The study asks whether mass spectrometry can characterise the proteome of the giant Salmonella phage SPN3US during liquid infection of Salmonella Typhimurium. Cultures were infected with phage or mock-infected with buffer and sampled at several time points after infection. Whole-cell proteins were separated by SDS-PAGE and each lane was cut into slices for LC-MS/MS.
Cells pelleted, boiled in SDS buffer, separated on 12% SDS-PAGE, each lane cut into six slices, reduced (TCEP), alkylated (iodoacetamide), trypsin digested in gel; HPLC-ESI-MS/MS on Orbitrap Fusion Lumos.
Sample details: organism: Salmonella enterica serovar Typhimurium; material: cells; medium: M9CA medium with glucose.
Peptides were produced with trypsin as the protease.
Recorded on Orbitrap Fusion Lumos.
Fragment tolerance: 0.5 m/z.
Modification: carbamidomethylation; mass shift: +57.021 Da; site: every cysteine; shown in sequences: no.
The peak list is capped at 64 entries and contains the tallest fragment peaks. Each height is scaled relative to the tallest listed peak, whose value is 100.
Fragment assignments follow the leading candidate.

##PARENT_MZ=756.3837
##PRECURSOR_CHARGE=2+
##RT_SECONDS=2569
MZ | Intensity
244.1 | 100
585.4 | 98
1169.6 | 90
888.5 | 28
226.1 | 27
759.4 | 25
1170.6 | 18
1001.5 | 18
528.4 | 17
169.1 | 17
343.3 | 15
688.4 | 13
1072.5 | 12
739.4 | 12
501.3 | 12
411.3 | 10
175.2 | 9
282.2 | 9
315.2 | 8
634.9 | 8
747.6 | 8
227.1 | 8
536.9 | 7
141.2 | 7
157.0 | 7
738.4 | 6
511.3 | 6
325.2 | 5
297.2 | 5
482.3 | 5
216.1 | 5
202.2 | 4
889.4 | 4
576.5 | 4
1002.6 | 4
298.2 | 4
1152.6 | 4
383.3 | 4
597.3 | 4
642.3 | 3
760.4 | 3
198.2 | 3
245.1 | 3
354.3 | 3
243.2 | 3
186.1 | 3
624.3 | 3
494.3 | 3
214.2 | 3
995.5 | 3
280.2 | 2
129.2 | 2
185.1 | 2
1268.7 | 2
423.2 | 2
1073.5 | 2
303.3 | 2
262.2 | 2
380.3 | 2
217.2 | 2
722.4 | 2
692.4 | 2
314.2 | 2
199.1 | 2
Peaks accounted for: y1 +R at 175.2, y2 +K at 303.3, y4 +PQ at 528.4, y5 +C at 688.4, y6 +A at 759.4, y6++ at 380.3, y7 +E at 888.5, y8 +L at 1001.5, y8++ at 501.3, y9 +A at 1072.5, y9++ at 536.9, y10 +P at 1169.6, y10++ at 585.4, y11 +V at 1268.7, y11++ at 634.9, b2 +[+42.0106]-SN at 244.1, b3 +V at 343.3, b6 +PAL at 624.3, y1-H2O at 157.0, y10-NH3 at 1152.6, b2-H2O at 226.1, b3-H2O at 325.2, b4-NH3 at 423.2, b5-NH3 at 494.3, a2 at 216.1, a3 at 315.2, p-H2O++ at 747.6, y6 iso1 at 760.4, y7 iso1 at 889.4, y8 iso1 at 1002.6, y9 iso1 at 1073.5, y10 iso1 at 1170.6
Peptide candidates:
1. [+42.0106]-SNVPALEACPQKR	likely, 75%
2. other	unlikely, 25%
Observed mass: 1510.753 Da